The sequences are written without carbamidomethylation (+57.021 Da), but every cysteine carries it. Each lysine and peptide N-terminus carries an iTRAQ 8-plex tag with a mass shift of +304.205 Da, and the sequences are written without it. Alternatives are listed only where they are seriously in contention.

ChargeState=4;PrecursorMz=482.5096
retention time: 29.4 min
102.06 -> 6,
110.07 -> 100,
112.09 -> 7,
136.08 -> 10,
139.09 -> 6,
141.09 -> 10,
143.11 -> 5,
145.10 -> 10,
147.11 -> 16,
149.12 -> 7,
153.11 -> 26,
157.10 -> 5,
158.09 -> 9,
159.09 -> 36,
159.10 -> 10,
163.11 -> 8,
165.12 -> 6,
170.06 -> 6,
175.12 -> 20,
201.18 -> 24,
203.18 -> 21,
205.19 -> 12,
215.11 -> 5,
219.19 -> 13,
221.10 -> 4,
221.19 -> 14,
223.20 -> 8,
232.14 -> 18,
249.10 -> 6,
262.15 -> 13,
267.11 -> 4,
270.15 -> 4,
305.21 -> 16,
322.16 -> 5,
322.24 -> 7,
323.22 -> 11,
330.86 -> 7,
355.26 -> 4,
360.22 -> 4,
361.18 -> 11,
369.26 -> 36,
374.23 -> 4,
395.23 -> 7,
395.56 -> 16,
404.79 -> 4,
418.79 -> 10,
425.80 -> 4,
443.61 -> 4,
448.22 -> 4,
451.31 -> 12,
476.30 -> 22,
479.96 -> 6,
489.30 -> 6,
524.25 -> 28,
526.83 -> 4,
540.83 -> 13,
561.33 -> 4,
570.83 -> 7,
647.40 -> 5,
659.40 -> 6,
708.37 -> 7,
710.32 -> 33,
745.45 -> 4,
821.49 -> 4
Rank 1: KVN(deam)EHWYEGR - 0.99
PTMs: deamidation on N3; Precursor mass error: -6.0 ppm; Intensity explained: 49%; Backbone bonds with an ion: 9 of 9; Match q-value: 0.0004; Neutral mass: 1926.009 Da; Order not shown by the fragments: none
Fragment assignments: imm H (110.07), imm W (159.09), b1 2+ (369.26), y5 (710.32), y4 (524.25), b3 2+ (476.30), y1 (175.12), y2 (232.14), b4 2+ (540.83), y3 (361.18), b2 2+ (418.79), imm Y (136.08), y1-NH3 (158.09), imm R-NH3 (112.09), int EH-H2O (249.10), imm E (102.06), y2-NH3 (215.11), int EH (267.11)

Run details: In terms of species, the sample is from Capra hircus. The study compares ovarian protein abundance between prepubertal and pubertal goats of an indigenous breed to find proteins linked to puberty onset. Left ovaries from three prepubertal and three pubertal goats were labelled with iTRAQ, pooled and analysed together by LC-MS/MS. Sample conditions: strain: Anhui white goat; material: ovary; itraq mix: prepubertal and pubertal ovaries. Peptides were generated by digestion with trypsin. What were the spectra measured on? Q Exactive HF.